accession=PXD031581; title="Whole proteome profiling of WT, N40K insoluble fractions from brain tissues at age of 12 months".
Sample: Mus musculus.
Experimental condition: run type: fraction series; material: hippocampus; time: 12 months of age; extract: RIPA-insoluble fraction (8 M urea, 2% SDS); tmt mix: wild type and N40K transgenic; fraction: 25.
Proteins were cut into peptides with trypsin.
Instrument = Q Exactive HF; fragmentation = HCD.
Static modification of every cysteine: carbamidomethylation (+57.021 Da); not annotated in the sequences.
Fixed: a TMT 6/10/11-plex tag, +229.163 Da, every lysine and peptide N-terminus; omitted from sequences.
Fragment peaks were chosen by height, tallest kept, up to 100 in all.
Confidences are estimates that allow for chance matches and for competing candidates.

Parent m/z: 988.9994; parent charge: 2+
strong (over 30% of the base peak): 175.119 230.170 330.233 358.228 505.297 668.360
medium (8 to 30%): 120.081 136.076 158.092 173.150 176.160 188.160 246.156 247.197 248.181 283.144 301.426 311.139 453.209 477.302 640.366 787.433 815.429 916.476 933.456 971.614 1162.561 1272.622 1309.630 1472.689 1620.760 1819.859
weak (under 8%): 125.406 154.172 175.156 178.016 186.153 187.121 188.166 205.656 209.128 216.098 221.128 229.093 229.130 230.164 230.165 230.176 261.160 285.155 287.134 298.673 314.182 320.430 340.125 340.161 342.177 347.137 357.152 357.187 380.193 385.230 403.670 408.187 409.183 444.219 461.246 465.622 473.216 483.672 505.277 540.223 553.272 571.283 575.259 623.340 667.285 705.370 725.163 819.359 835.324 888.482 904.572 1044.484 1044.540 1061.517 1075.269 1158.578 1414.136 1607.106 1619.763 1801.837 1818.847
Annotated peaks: tag ion = 230.170 | b1 = 358.228 | b2 = 505.297 | b3 = 668.360 | a1 = 330.233 | y1 = 175.119 | a2 = 477.302 | b4 = 815.429 | a3 = 640.366 | y1-NH3 = 158.092 | y12 = 1309.630 | y9 = 933.456 | imm F = 120.081 | a4 = 787.433 | internal FY = 311.139 | imm Y = 136.076 | y13 = 1472.689 | y11 = 1162.561 | b5 = 916.476 | internal FY-CO = 283.144 | b9 = 1272.622 | y2 = 246.156 | internal TQG = 287.134 | y2-NH3 = 229.130 | internal SQ = 216.098 | y14 = 1619.763 | y10-NH3 = 1044.484 | y10 = 1061.517 | y4 = 461.246 | y6 = 705.370 | b8 = 1158.578 | a5 = 888.482 | y4-NH3 = 444.219 | y5-NH3 = 575.259 | y3-NH3 = 357.187 | b6 = 1044.540 | internal GNL = 285.155 | internal MSQ = 347.137 | internal QGGN = 357.152 | internal GGNL = 342.177 | internal GGN = 229.093
Call: QFYFTQGGNLMSQAR
Estimated confidence: confident
Elemental formula: C85[13C]4H134N23[15N]O25S; Mass error: +3.3 ppm; Bonds covered: 11 of 14